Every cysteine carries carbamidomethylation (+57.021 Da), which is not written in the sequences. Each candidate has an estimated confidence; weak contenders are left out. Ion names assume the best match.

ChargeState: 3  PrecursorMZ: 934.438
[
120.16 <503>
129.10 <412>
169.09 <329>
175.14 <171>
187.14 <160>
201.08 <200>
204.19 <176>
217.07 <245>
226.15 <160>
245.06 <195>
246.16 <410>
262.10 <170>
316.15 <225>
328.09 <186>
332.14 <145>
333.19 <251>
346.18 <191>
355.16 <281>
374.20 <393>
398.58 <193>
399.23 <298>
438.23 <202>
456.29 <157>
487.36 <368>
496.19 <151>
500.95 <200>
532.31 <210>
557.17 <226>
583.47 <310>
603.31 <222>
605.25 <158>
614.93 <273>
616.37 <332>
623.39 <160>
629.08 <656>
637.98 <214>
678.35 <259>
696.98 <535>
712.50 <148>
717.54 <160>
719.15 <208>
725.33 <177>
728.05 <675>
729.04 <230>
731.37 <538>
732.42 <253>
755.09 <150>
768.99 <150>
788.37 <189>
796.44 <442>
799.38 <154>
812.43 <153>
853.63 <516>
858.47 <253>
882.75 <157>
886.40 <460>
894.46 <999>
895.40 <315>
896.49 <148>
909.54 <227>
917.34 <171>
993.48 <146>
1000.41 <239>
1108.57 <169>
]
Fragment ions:
m/z 894.46: y7
m/z 731.37: y6
m/z 696.98: b14^2
m/z 120.16: imm(F)
m/z 246.16: y2
m/z 374.20: y3
m/z 487.36: y4
m/z 616.37: y5
m/z 895.40: y7+i
m/z 1000.41: b11-H2O
m/z 603.31: b6
m/z 532.31: b5
m/z 788.37: b9
m/z 175.14: y1
m/z 917.34: b10
m/z 1108.57: y9
m/z 623.39: b13^2
m/z 993.48: y8
m/z 332.14: b3
Sequence: LAM[+15.9949]AEAGGAETINFAETDVYDELQAR
Confidence in the match: near certain, 99%
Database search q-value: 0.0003; Protein match: Glutathione-dependent formaldehyde dehydrogenase (HKX05_19815, A0A7Y7QYK4); Protein positions: 223-248

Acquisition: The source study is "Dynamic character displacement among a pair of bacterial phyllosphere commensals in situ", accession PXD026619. Species listed for the study: Rhizobium sp. Leaf68 and Sphingomonas sp. Leaf257. Digestion was done with trypsin. MS/MS on Orbitrap Fusion, fragmentation by HCD. The fragment scans are low resolution (about ±0.5 m/z).